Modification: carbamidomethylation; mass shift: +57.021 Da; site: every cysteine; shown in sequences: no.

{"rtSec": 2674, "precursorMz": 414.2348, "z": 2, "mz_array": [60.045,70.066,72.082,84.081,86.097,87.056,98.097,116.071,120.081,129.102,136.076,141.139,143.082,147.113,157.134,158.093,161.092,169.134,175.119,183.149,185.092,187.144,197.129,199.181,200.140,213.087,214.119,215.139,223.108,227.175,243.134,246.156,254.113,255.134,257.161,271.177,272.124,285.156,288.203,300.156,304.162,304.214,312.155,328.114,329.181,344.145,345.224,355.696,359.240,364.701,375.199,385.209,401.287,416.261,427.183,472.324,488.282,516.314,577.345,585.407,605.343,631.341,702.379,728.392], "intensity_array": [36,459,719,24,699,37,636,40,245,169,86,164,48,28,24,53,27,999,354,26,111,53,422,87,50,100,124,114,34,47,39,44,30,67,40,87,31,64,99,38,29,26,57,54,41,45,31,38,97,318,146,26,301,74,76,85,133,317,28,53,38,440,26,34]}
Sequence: [+26.0157]-VADDILR, 80%
Assignments: 72.082: immonium V, 86.097: immonium L/I, 98.097: a1, 158.093: y1-NH3, 169.134: a2, 175.119: y1, 197.129: b2, 199.181: internal-IL-CO, 227.175: internal-IL, 271.177: y2-NH3, 288.203: y2, 312.155: b3, 344.145: internal-DDI, 401.287: y3, 427.183: b4, 516.314: y4, 631.341: y5, 702.379: y6

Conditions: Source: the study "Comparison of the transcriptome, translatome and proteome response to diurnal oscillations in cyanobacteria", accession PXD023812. Sample species: Synechocystis sp. PCC 6803 substr. GT-I. Conditions of this sample: strain: PCC 6803 substrain GT-I; material: cells; medium: BG-11; setting: turbidostat photobioreactor, artificial day-night light regime, 7% CO2. The digestion used trypsin. Instrument and fragmentation method: Q Exactive HF, HCD.